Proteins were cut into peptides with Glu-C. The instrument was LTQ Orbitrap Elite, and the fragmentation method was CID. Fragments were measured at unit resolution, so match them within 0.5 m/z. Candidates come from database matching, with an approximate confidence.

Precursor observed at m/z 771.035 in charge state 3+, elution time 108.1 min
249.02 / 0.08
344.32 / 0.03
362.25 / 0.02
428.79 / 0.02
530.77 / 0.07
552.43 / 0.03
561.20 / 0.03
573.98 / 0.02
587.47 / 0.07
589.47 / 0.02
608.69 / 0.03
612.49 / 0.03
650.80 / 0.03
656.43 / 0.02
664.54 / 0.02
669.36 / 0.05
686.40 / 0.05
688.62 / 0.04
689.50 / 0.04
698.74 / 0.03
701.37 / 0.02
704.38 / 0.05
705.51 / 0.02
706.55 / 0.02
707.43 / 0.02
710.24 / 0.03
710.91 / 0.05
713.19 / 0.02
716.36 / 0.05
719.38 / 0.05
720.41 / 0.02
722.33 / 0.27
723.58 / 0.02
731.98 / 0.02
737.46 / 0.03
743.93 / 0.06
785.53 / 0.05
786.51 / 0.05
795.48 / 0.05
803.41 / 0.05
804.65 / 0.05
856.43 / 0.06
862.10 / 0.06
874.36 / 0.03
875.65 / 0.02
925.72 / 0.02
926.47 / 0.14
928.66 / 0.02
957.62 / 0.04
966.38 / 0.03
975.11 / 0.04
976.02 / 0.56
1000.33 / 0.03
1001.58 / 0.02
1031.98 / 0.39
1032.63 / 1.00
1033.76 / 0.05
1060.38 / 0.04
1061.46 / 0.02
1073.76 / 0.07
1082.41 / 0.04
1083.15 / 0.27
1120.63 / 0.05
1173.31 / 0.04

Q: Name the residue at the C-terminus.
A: Glutamate (E)

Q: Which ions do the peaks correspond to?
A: 249.02 -> y2+ +TE, 362.25 -> y3+ +L, 589.47 -> y5+ +KV, 704.38 -> y6+ +D, 1060.38 -> b10+, 530.77 -> b10++, 1031.98 -> b19++, 686.40 -> y6-H2O+, 722.33 -> y20+++ or b20+++, 705.51 -> y6+ isotope, 1061.46 -> b10+ isotope

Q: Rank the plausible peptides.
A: FM(ox)GHQDAAADIYTAVDKVLTE (0.98)

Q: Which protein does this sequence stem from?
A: Homoisocitrate dehydrogenase (lys12, O14104), residues 315 to 335.

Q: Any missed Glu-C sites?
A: It has none.

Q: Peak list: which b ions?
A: b10 and b19.

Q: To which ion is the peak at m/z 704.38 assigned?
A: The annotation at m/z 704.38 is y6+, which stands for the last 6 residues (DKVLTE), charge 1+.